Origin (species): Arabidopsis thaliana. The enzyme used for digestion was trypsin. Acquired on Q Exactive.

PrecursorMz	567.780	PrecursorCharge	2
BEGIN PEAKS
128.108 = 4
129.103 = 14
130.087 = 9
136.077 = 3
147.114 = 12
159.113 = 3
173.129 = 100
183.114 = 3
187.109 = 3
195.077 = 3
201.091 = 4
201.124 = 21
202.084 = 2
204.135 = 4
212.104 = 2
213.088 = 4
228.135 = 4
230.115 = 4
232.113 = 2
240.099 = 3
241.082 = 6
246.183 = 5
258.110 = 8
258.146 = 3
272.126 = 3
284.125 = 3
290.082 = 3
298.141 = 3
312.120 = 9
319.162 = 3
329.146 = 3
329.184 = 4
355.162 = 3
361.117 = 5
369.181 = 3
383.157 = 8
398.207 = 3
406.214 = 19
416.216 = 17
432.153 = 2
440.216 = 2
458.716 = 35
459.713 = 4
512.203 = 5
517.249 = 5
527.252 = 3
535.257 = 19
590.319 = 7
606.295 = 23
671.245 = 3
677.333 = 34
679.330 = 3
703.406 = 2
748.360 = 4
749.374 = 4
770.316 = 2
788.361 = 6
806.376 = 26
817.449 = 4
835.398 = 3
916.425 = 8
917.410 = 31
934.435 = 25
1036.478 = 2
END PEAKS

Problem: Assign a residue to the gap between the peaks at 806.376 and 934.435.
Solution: The difference is 128.059, which corresponds to glutamine (Q), residue mass 128.059.

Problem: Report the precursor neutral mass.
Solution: The expression (m/z − 1.00728) × 2 evaluates to 1133.545 Da.

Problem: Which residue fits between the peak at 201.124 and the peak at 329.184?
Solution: Between the peaks lies a gap of 128.060, matching glutamine (Q), for which the residue mass is 128.059.

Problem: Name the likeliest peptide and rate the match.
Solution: {"TVQEAAEC[+57.0215]VK": 0.99}

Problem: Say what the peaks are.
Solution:
129.10 y1-H2O
130.09 y1-NH3
147.11 y1
173.13 a2
183.11 b2-H2O
201.12 b2
228.14 int VQ
230.12 int QE-CO
240.10 int QE-H2O
246.18 y2
258.11 int QE
272.13 int EAA
290.08 int EC[+57.0215]
329.15 int QEA
329.18 b3
361.12 int AEC[+57.0215]
406.21 y3
440.22 b4-H2O
458.72 y8-H2O(2+)
517.25 y4-H2O
535.26 y4
606.30 y5
677.33 y6
788.36 y7-H2O
806.38 y7
916.43 y8-H2O
917.41 y8-NH3
934.44 y8

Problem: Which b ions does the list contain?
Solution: b2 and b3.

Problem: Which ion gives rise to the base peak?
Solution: The m/z 173.129 peak is a2, meaning the first 2 residues (TV), charge 1+, minus CO.